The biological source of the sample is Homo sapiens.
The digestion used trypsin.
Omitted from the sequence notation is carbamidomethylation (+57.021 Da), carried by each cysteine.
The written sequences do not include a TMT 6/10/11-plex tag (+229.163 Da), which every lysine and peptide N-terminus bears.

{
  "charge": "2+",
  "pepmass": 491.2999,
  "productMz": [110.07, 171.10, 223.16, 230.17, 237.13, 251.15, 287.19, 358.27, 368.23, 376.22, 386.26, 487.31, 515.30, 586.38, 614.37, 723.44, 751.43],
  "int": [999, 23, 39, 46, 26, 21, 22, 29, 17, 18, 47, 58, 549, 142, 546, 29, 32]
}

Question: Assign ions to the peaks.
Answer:
110.07 immonium H
515.30 b3
614.37 b4
586.38 a4
487.31 a3
386.26 b2
230.17 tag ion
223.16 int. HI-CO
751.43 b5
358.27 a2
723.44 a5
237.13 int. VH
287.19 b1
251.15 int. HI
376.22 b5^2
368.23 y3

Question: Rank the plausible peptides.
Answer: GVEVHIV, 0.95

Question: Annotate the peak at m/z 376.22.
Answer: Peak at m/z 376.22, assigned b5^2: the first 5 residues (GVEVH), charge 2+.

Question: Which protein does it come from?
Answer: Isochorismatase domain-containing protein 1 (ISOC1, Q96CN7), residues 227 to 233.

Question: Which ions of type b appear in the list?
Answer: b1, b2, b3, b4 and b5.

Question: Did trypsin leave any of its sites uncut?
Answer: There are none.